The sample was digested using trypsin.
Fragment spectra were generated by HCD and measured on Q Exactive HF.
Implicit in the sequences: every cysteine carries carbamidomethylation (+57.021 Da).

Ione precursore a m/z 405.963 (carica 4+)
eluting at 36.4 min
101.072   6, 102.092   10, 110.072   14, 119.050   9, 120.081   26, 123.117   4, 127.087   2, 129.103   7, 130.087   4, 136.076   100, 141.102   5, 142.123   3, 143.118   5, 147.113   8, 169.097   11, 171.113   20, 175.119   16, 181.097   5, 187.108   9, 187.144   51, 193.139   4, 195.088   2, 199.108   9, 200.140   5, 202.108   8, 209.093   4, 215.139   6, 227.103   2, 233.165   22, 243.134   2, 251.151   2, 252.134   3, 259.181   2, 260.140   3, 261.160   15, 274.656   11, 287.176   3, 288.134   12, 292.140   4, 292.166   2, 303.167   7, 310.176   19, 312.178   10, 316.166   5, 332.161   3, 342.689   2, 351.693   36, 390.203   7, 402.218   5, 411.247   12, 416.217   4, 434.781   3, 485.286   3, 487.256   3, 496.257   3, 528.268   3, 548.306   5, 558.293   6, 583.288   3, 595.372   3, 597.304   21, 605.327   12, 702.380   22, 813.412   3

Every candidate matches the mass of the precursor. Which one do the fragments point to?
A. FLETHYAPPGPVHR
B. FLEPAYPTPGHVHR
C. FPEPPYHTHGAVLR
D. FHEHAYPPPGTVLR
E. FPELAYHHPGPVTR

B - FLEPAYPTPGHVHR. b and y ions with a match: 5 for A, 14 for B, 1 for C, 1 for D and 3 for E.

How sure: high
Ions assigned: 110.07 Imm-H, 120.08 Imm-F, 136.08 Imm-Y, 141.10 PA-CO internal, 169.10 PA internal, 171.11 PT-CO internal, 175.12 y(1), 181.10 PT-H2O internal, 195.09 GH internal, 199.11 PT internal, 209.09 EP-H2O internal, 215.14 LE-CO internal, 227.10 EP internal, 233.17 a(2), 243.13 LE internal, 261.16 b(2), 274.66 y(4)++, 292.14 PGH internal, 303.17 y(5)++, 312.18 y(2), 332.16 PAY internal, 351.69 y(6)++, 390.20 b(3), 402.22 y(7)++, 411.25 y(3), 487.26 b(4), 528.27 PGHVH internal, 548.31 y(4), 558.29 b(5), 605.33 y(5), 702.38 y(6)